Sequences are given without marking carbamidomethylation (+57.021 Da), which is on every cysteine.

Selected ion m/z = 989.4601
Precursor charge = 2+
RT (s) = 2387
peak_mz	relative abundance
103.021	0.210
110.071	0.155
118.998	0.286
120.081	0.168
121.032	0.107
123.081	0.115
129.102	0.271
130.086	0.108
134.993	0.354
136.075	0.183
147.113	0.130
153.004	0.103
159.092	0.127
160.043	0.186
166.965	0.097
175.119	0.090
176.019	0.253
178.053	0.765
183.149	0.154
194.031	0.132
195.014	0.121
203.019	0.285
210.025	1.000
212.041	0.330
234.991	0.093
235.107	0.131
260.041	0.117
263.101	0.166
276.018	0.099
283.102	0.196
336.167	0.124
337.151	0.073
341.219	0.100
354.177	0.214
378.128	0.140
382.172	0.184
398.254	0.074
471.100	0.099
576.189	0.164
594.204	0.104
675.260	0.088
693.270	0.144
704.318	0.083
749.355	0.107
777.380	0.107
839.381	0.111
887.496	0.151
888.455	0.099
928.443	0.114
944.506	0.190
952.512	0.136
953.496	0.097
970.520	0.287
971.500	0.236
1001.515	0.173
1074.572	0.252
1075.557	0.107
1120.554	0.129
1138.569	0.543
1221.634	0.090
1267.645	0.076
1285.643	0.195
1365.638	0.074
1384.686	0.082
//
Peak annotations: {"1138.569": "y(9)+", "1074.572": "y(9)-CH4SO+", "1285.643": "y(10)+", "136.075": "immonium Y", "120.081": "immonium F", "263.101": "b(2)+", "576.189": "b(5)-H2O+", "693.270": "b(6)+", "378.128": "b(3)+", "235.107": "a(2)+", "1120.554": "y(9)-H2O+", "159.092": "immonium W", "928.443": "y(7)+", "839.381": "y(6)-H2O+", "594.204": "b(5)+", "175.119": "y(1)+", "1221.634": "y(10)-CH4SO+", "675.260": "b(6)-H2O+", "1384.686": "y(11)+", "1267.645": "y(10)-H2O+"}
Top candidate: DFDSEVFPIAYM[Oxidation]SWVR (confidence 90%)
Chemical formula: C92H128N20O27S; Error: +3.9 ppm; Backbone bonds with an ion: 7 of 15; Species: Mus musculus; Order not fixed by the main ion series: D1-F2, S4-E5, P8-I9, A10-V15

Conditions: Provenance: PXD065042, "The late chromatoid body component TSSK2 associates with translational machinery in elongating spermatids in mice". The biological source of the sample is Mus musculus. The sample: strain: C57BL/6; material: testis lysate; treatment: anti-TSSK2 immunoprecipitation; extract: co-immunoprecipitation on Protein G beads. The proteins underwent trypsin digestion. The instrument in this experiment was Q Exactive HF; ions were fragmented by HCD.